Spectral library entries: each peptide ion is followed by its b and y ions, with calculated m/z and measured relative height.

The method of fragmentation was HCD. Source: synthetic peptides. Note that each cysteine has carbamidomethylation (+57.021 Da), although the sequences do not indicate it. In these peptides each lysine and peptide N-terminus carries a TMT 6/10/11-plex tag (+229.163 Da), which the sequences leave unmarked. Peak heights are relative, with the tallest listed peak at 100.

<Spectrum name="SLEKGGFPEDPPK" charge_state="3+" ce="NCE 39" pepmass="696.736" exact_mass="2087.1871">
<productMz>237.1679 285.6943 317.2022 376.2757 430.2863 456.2554 458.7970 473.3285 487.3078 515.8185 559.3289 570.3813 589.3527 637.8791 685.4082 702.4004 759.9139 911.5035 916.5868 1030.6298 1177.6981</productMz>
<int>2.0 8.0 12.0 74.0 5.0 1.0 4.0 35.0 4.0 19.0 7.0 100.0 21.0 1.0 2.0 6.0 42.0 2.0 1.0 2.0 2.0</int>
<ann>"y2++" "y3++" "b1" "y1" "b2" "y6++" "b4++" "y2" "b5++" "b6++" "b3" "y3" "b7++" "b8++" "y4" "b9++" "b10++" "y6" "b4" "b6" "b7"</ann>
</Spectrum>

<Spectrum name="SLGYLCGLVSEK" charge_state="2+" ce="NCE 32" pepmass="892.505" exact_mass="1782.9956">
<productMz>317.2022 376.2757 430.2863 487.3078 505.3183 592.3503 650.3711 691.4188 763.4551 804.5028 861.5243 923.4858 980.5073 1021.5549 1093.5913 1134.6390 1192.6598 1279.6918 1297.7024 1354.7238 1408.7344 1467.8079</productMz>
<int>53.0 90.0 58.0 45.0 26.0 100.0 76.0 42.0 52.0 12.0 57.0 31.0 24.0 68.0 39.0 41.0 46.0 10.0 13.0 46.0 22.0 18.0</int>
<ann>"b1" "y1" "b2" "b3" "y2" "y3" "b4" "y4" "b5" "y5" "y6" "b6" "b7" "y7" "b8" "y8" "b9" "b10" "y9" "y10" "b11" "y11"</ann>
</Spectrum>

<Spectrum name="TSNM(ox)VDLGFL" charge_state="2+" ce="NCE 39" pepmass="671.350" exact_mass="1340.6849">
<productMz>132.1019 279.1703 331.2179 336.1918 418.2499 532.2928 679.3282 778.3967 893.4236 1006.5077 1063.5292</productMz>
<int>10.7 42.9 11.9 3.6 9.5 82.2 89.3 17.9 100.0 14.3 39.3</int>
<ann>"y1" "y2" "b1" "y3" "b2" "b3" "b4" "b5" "b6" "b7" "b8"</ann>
</Spectrum>

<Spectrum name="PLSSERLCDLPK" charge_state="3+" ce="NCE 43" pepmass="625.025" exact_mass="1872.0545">
<productMz>237.1679 327.2230 376.2757 440.3070 450.2610 473.3285 527.3391 565.8313 586.4125 586.8184 614.3711 644.3318 701.4395 743.4137 861.4702 899.5148 974.5542 1287.6565</productMz>
<int>6.0 2.0 51.0 18.0 9.0 100.0 15.0 5.0 27.0 3.0 11.0 38.0 6.0 10.0 6.0 2.0 4.0 6.0</int>
<ann>"y2++" "b1" "y1" "b2" "b6++" "y2" "b3" "y7++" "y3" "b8++" "b4" "b9++" "y4" "b5" "y5" "b6" "y6" "b9"</ann>
</Spectrum>

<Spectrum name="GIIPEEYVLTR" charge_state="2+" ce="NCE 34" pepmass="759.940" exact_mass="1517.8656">
<productMz>175.1190 276.1666 287.1917 389.2507 400.2757 488.3191 513.3598 610.4125 651.3824 739.4551 780.4250 868.4977 909.4677 1006.5204 1031.5610 1119.6045 1130.6295 1232.6885 1243.7135 1344.7612</productMz>
<int>47.0 7.0 26.0 6.0 86.0 3.0 100.0 2.0 25.0 19.0 20.0 35.0 4.0 68.0 19.0 20.0 13.0 4.0 4.0 5.0</int>
<ann>"y1" "y2" "b1" "y3" "b2" "y4" "b3" "b4" "y5" "b5" "y6" "b6" "y7" "y8" "b7" "y9" "b8" "y10" "b9" "b10"</ann>
</Spectrum>

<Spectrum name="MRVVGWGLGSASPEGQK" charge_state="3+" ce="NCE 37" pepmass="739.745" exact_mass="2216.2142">
<productMz>259.1595 376.2757 386.7387 394.2292 437.7452 479.7784 504.3343 508.2891 561.3558 564.8311 593.3419 636.8578 672.3764 690.3984 715.8924 787.4511 828.9401 874.4832 945.5203 958.5494 1015.5709 1032.5522 1089.5737 1185.6764 1430.7776</productMz>
<int>4.0 74.0 4.0 48.0 11.0 6.0 16.0 23.0 76.0 24.0 41.0 61.0 46.0 41.0 41.0 100.0 8.0 23.0 9.0 6.0 13.0 18.0 9.0 6.0 6.0</int>
<ann>"b2++" "y1" "b5++" "y5++" "y6++" "b6++" "y2" "b7++" "y3" "b8++" "b9++" "b10++" "b11++" "y4" "b12++" "y5" "b14++" "y6" "y7" "b6" "b7" "y8" "y9" "b9" "b12"</ann>
</Spectrum>